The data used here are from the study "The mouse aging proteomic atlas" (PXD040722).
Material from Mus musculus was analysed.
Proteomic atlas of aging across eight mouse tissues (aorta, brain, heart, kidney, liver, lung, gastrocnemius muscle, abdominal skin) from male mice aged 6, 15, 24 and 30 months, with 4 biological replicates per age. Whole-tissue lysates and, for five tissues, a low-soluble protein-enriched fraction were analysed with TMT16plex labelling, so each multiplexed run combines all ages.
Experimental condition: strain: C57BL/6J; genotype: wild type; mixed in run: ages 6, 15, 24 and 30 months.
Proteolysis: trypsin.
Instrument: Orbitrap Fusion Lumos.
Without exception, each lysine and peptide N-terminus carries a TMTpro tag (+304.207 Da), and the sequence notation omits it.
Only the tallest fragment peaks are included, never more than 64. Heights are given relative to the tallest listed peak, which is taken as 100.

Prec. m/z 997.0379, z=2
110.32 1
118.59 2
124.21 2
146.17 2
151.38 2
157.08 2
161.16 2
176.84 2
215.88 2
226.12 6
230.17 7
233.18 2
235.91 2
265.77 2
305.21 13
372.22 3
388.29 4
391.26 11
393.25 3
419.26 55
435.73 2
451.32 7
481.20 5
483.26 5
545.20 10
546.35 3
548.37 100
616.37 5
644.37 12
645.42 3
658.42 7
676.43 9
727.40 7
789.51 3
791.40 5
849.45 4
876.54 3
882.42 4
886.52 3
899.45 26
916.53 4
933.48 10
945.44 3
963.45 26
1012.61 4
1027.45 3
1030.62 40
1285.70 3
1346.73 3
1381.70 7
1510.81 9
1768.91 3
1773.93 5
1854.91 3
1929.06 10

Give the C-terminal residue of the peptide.
Lysine (K).

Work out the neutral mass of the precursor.
A neutral mass of 1992.061 Da follows from (m/z − 1.00728) × 2.

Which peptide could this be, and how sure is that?
NPQM[+15.9949]GDPGSLQPK (almost certain, 99%)

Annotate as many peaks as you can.
451.32 = y1, 548.37 = y2, 676.43 = y3, 789.51 = y4, 876.54 = y5, 1030.62 = y7, 419.26 = b1, 644.37 = b3, 791.40 = b4, 963.45 = b6, 658.42 = y3-18, 916.53 = y6-17, 1012.61 = y7-18, 1285.70 = y10-64, 1510.81 = y12-64, 727.40 = b4-64, 899.45 = b6-64, 945.44 = b6-18, 1381.70 = b11-64, 391.26 = a1, 616.37 = a3, 226.12 = int(PQ), 483.26 = int(PGSLQ), 545.20 = int(PQM[+15.9949]GD), 305.21 = intact tag

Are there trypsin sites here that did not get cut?
No site was missed.